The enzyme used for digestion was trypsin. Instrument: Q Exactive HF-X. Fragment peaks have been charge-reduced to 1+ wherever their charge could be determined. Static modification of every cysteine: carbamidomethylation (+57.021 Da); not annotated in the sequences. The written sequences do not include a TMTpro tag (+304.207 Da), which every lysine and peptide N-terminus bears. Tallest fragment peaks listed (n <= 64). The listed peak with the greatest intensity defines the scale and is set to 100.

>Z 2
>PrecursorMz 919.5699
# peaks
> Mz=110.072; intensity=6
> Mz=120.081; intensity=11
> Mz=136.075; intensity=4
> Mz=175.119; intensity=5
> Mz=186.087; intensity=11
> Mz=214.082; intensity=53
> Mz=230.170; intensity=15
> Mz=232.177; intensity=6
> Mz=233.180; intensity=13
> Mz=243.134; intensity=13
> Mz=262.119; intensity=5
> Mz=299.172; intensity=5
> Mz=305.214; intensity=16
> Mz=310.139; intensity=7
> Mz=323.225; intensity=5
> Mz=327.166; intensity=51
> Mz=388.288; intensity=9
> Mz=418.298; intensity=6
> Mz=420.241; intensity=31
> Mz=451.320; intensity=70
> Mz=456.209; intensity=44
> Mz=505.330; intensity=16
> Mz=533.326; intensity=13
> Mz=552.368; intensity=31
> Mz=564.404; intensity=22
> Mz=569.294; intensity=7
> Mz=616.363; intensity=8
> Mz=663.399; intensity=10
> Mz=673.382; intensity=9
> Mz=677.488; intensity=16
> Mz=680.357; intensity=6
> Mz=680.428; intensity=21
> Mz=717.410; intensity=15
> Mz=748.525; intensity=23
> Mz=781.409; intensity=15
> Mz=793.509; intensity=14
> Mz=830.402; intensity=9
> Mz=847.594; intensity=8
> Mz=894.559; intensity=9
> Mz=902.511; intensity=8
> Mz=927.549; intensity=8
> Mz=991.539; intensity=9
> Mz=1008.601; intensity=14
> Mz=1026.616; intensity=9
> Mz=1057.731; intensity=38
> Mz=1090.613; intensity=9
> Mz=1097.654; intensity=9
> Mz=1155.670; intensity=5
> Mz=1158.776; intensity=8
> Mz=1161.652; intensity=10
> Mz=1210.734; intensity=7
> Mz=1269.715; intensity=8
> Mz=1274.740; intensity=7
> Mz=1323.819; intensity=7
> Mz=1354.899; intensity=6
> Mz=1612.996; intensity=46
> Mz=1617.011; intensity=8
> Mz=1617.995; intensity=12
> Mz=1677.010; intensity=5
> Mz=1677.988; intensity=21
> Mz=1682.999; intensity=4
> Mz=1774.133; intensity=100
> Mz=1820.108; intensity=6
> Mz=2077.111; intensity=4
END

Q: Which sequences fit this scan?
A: DIM(ox)TPLVALLK 99%

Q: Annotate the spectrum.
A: 305.214 -> cleaved tag; 420.241 -> b1; 451.320 -> y1; 505.330 -> a2; 533.326 -> b2; 564.404 -> y2; 616.363 -> b3-CH4SO; 677.488 -> y3; 680.357 -> b3; 717.410 -> b4-CH4SO; 748.525 -> y4; 781.409 -> b4; 847.594 -> y5; 927.549 -> b6-CH4SO; 991.539 -> b6; 1026.616 -> b7-CH4SO; 1057.731 -> y7; 1090.613 -> b7; 1097.654 -> b8-CH4SO; 1158.776 -> y8; 1161.652 -> b8; 1210.734 -> b9-CH4SO; 1274.740 -> b9; 1323.819 -> b10-CH4SO; 1354.899 -> y10-CH4SO

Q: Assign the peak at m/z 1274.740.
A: The identity of the m/z 1274.740 peak is b9: the first 9 residues (DIMTPLVAL), charge 1+.